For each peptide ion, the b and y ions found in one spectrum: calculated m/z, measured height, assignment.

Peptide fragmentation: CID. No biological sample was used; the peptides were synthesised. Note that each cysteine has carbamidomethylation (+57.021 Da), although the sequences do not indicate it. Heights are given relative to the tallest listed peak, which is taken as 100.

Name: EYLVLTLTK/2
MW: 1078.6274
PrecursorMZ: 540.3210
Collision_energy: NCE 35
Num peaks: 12
248.16 4 y2+
293.11 3 b2+
361.24 8 y3+
394.27 3 y7++
406.20 2 b3+
462.29 34 y4+
475.80 1 y8++
505.27 3 b4+
575.38 100 y5+
618.35 3 b5+
674.44 15 y6+
787.53 8 y7+

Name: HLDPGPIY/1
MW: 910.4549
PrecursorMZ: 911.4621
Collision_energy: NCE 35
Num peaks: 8
366.18 8 b3+
392.22 10 y3+
449.24 8 y4+
520.25 5 b5+
546.29 100 y5+
617.30 1 b6+
661.32 37 y6+
730.39 33 b7+

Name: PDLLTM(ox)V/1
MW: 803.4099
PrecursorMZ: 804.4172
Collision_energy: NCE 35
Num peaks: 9
265.12 9 y2+
326.17 38 b3+
366.17 55 y3+
439.26 42 b4+
479.25 22 y4+
540.30 73 b5+
592.34 24 y5+
687.34 100 b6+
707.36 2 y6+

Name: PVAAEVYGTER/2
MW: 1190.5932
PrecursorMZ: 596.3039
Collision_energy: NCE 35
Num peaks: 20
175.12 2 y1+
197.13 16 b2+
268.17 18 b3+
304.16 3 y2+
339.20 14 b4+
405.21 9 y3+
462.23 35 y4+
468.25 25 b5+
547.78 3 y10++
567.31 36 b6+
625.29 53 y5+
724.36 34 y6+
730.38 21 b7+
787.40 4 b8+
853.41 39 y7+
888.45 3 b9+
924.44 33 y8+
995.48 100 y9+
1017.49 3 b10+
1094.55 7 y10+